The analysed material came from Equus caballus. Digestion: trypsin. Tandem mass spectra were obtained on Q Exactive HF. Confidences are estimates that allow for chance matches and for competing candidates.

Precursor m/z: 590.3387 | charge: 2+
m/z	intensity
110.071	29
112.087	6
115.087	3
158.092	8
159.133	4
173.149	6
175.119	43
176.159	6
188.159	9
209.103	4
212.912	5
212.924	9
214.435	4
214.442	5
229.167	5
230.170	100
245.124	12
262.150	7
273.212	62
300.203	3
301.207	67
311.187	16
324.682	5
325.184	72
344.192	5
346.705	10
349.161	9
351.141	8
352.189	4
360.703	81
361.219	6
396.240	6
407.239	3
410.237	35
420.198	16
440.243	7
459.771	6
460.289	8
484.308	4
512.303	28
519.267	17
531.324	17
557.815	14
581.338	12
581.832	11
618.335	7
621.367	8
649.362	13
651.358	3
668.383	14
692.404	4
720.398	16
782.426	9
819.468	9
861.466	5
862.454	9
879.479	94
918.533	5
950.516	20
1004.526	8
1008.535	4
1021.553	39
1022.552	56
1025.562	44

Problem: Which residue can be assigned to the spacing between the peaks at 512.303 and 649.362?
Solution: That is a gap of 137.059, so it matches histidine (H) (residue mass 137.059).

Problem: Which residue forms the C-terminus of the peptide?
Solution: Arginine (R).

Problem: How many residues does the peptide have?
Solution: Length: 9 residues.

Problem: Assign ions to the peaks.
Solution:
* 175.12 = y1 +R
* 262.15 = y2 +S
* 361.22 = y3 +V
* 460.29 = y4 +V
* 531.32 = y5 +A
* 668.38 = y6 +H
* 782.43 = y7 +N
* 879.48 = y8 +P
* 440.24 = y8^2
* 301.21 = b1 +[TMT6plex]-A
* 512.30 = b3 +PN
* 649.36 = b4 +H
* 325.18 = b4^2
* 720.40 = b5 +A
* 360.70 = b5^2
* 819.47 = b6 +V
* 410.24 = b6^2
* 918.53 = b7 +V
* 459.77 = b7^2
* 158.09 = y1-NH3
* 245.12 = y2-NH3
* 344.19 = y3-NH3
* 651.36 = y6-NH3
* 861.47 = y8-H2O
* 862.45 = y8-NH3
* 352.19 = b5-NH3^2
* 273.21 = a1
* 484.31 = a3
* 621.37 = a4
* 692.40 = a5
* 581.34 = p-H2O^2
* 581.83 = p-NH3^2
* 209.10 = HA internal
* 349.16 = PNH internal
* 407.24 = HAVV internal
* 420.20 = PNHA internal
* 519.27 = PNHAV internal
* 618.34 = PNHAVV internal
* 110.07 = imm. H
* 112.09 = imm. R-NH3
* 230.17 = intact tag

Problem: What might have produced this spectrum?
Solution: {"[TMT6plex]-APNHAVVSR": "almost certain, 99%"}

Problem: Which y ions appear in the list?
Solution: y1, y2, y3, y4, y5, y6, y7 and y8.

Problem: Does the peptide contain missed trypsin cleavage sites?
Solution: Missed cleavages: none.

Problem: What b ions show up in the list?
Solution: b1, b3, b4, b5, b6 and b7.